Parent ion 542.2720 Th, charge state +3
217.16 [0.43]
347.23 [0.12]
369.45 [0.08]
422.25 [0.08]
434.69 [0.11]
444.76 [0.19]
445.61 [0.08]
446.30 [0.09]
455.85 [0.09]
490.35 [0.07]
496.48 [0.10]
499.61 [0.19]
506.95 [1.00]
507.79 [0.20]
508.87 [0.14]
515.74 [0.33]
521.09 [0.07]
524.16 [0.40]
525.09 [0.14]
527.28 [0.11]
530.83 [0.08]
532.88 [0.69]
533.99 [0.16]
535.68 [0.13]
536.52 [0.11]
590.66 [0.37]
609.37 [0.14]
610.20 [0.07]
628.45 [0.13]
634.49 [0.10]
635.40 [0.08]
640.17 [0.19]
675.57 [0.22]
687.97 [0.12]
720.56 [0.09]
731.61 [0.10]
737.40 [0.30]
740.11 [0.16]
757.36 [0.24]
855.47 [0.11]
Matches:
  RGEITAEMQYVAEK (near certain)
Modified residues: none
Precursor mass error: +0.9 ppm
Share of listed intensity explained: 33%
Backbone bonds with an ion: 8 of 13
Measured neutral mass: 1623.794 Da
Residues the ladder does not order: R1-A6
Assigned peaks:
347.23,y3
369.45,y6++
434.69,y7++
444.76,b8++
446.30,y4
490.35,y8-H2O++
590.66,b10++
609.37,y5
610.20,y5 isotope
628.45,b6
640.17,b11++
675.57,b12++
737.40,y6
740.11,b13++
757.36,b7

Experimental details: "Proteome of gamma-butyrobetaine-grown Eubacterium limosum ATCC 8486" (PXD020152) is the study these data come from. Taxonomy: Eubacterium limosum. The sample: strain: ATCC 8486; genome: CP019962.1; material: cells; treatment: gamma-butyrobetaine as growth substrate; dose: 50 mM; medium: defined anaerobic low salt medium. Digestion protease: trypsin. Instrument | Orbitrap Fusion. Fragment m/z values are accurate only to about 0.5.